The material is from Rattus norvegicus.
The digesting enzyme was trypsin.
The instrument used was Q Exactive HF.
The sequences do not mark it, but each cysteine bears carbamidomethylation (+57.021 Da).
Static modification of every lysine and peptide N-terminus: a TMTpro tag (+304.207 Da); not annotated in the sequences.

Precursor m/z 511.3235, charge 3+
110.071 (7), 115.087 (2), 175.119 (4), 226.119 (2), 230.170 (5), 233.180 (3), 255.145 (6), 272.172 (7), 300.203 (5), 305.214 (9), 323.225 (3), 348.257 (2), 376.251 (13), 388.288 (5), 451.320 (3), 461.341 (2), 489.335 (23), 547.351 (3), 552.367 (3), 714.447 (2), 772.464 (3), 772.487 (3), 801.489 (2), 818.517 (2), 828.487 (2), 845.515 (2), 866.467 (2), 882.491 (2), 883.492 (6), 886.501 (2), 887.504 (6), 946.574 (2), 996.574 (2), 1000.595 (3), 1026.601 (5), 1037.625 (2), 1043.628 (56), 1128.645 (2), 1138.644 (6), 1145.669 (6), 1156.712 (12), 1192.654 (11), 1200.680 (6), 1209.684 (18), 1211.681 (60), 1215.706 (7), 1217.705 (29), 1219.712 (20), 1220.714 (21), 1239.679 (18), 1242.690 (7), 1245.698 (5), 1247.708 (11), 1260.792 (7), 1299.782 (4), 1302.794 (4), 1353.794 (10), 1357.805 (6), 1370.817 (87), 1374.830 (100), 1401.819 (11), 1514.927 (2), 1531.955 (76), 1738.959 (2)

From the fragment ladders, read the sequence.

A precursor at m/z 511.3235 with charge 3+ means a neutral mass of 1530.949 Da.

For the y series, read from the C-terminus and start from water plus a proton (19.018):
y1 175.119: +156.101 = R
y2 272.172: +97.053 = P
y4 818.517: +546.345 = tentatively K(+304.21) + N, order unknown
y5 946.574: +128.057 = Q
y6 1043.628: +97.054 = P
y7 1156.712: +113.084 = L/I
MH+ minus the last y ion: 375.24 = A with the terminal +304.21

Stepping through the b ions from the N-terminus, beginning from a proton (1.007):
b1 376.251: +375.244 = A with the terminal +304.21
b2 489.335: +113.084 = L/I
b4 714.447: +225.112 = tentatively P + Q, order unknown
b5 828.487: +114.040 = N
b6 1260.792: +432.305 = K(+304.21)
Between the last b ion and the whole peptide (MH+ - H2O): 253.15 = tentatively P + R, order unknown

The peptide assignment is ALPQNKPR, for which the calculated mass is 1530.949 Da. Note that the steps do not separate L from I.

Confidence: confident
Fragment annotation: 175.119 is y1, 255.145 is y2-NH3, 272.172 is y2, 305.214 is cleaved tag, 348.257 is a1, 376.251 is b1, 461.341 is a2, 489.335 is b2, 714.447 is b4, 801.489 is y4-NH3, 818.517 is y4, 828.487 is b5, 946.574 is y5, 1026.601 is y6-NH3, 1043.628 is y6, 1156.712 is y7, 1260.792 is b6, 1531.955 is precursor